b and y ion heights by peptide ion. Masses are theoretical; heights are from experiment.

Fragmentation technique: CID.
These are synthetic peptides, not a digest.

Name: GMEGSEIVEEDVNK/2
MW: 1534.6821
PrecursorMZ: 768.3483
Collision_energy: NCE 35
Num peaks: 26
261.156 5 y2
318.112 4 b3
360.224 5 y3
375.133 1 b4
462.165 2 b5
475.251 17 y4
537.769 2 y9++
591.208 11 b6
604.294 19 y5
609.796 1 y11++
674.317 26 y12++
704.292 33 b7
733.336 78 y6
739.838 3 y13++
803.360 30 b8
832.405 100 y7
932.403 11 b9
945.489 76 y8
1061.446 13 b10
1074.531 23 y9
1161.563 14 y10
1176.473 7 b11
1218.585 29 y11
1275.541 13 b12
1347.627 6 y12
1389.584 6 b13

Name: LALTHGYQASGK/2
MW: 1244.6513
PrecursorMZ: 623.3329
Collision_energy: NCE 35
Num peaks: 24
185.128 5 b2
204.134 5 y2
291.166 11 y3
298.213 5 b3
362.203 10 y4
399.260 9 b4
424.206 48 y8++
474.730 50 y9++
490.262 12 y5
531.272 82 y10++
536.319 21 b5
550.280 2 b11++
566.791 45 y11++
593.341 13 b6
653.325 15 y6
710.347 100 y7
756.404 8 b7
847.406 88 y8
884.462 12 b8
948.453 43 y9
955.500 15 b9
1042.532 10 b10
1061.537 12 y10
1099.553 6 b11

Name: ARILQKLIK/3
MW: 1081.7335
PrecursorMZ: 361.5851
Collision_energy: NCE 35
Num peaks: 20
130.602 4 y2++
147.113 32 y1
187.144 6 y3++
227.660 11 b4++
228.146 23 b2
251.192 6 y4++
260.197 15 y2
291.690 17 b5++
315.221 6 y5++
341.230 40 b3
355.737 92 b6++
373.281 36 y3
412.279 55 b7++
428.305 9 y7++
454.314 100 b4
468.821 72 b8++
501.376 36 y4
582.372 43 b5
629.434 9 y5
710.467 9 b6

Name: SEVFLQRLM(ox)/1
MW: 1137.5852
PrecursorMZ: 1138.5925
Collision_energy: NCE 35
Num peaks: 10
435.238 2 y3
463.219 2 b4
563.297 2 y4
576.303 6 b5
676.381 2 y5
704.361 6 b6
823.449 2 y6
860.462 63 b7
922.518 52 y7
973.547 100 b8

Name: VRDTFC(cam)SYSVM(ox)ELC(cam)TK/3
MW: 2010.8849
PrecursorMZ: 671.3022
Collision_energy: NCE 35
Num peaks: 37
248.160 4 y2
310.164 1 b5++
371.204 5 b3
390.179 5 b6++
399.180 6 y6++
408.191 35 y3
448.714 8 y7++
472.251 5 b4
492.230 16 y8++
515.227 10 b8++
521.275 14 y4
558.743 12 b9++
573.762 19 y9++
608.277 13 b10++
617.278 5 y10++
619.320 36 b5
650.318 100 y5
681.794 5 b11++
697.293 6 y11++
746.316 17 b12++
770.828 4 y12++
779.350 6 b6
797.353 35 y6
802.858 38 b13++
821.352 12 y13++
866.383 9 b7
878.865 6 y14++
882.873 10 b14++
896.422 10 y7
933.397 16 b15++
956.916 3 y15++
983.454 23 y8
1029.446 8 b8
1116.478 6 b9
1146.517 6 y9
1215.546 4 b10
1233.549 1 y10

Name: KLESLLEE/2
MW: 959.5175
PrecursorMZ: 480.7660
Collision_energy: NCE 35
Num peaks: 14
148.060 19 y1
242.186 4 b2
277.103 22 y2
342.718 3 b6++
371.229 19 b3
390.187 20 y3
407.239 13 b7++
458.261 6 b4
503.271 3 y4
571.345 30 b5
590.303 16 y5
684.429 80 b6
719.346 4 y6
813.472 100 b7

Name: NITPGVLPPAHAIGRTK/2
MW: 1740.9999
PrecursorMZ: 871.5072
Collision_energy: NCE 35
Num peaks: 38
329.182 4 b3
426.235 1 b4
427.254 2 y8++
461.283 5 y4
475.780 3 y9++
483.256 2 b5
524.307 12 y10++
549.309 1 b11++
574.367 4 y5
580.849 6 y11++
582.325 5 b6
584.827 3 b12++
630.383 4 y12++
641.369 4 b13++
645.404 7 y6
658.893 4 y13++
669.880 2 b14++
695.409 12 b7
707.420 98 y14++
747.931 3 b15++
757.944 44 y15++
782.463 9 y7
792.461 2 b8
798.454 4 b16++
814.486 7 y16++
853.500 32 y8
950.553 6 y9
960.551 3 b10
1047.606 100 y10
1097.610 4 b11
1160.690 24 y11
1168.647 4 b12
1259.758 4 y12
1281.731 6 b13
1316.780 3 y13
1413.833 27 y14
1514.880 3 y15
1595.902 1 b16